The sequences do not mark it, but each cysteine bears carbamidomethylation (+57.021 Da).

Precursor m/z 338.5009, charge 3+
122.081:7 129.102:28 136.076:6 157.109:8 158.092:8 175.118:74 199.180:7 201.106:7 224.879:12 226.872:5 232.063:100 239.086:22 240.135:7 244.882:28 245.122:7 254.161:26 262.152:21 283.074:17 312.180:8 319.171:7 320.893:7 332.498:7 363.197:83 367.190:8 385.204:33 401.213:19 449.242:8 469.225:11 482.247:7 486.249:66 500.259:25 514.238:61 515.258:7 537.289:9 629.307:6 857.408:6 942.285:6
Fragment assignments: y1-H2O 157.109, y1-NH3 158.092, y1 175.118, y2-NH3 245.122, b2 254.161, y2 262.152, prec-H2O^3 332.498, y3 363.197, b3-H2O 367.190, b3 385.204, y4-H2O 482.247, a4 486.249, y4 500.259, b4 514.238, y5 629.307, y7 857.408
Rank 1: RPMEHTSR
Estimated confidence: almost certain, 99%
Modifications: none | Error: -6.3 ppm | Backbone bonds with an ion: 7 of 7 | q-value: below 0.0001

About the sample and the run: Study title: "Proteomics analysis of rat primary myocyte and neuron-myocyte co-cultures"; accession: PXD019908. Derived from Rattus norvegicus. Proteolysis was carried out with trypsin. Instrument of acquisition: Q Exactive.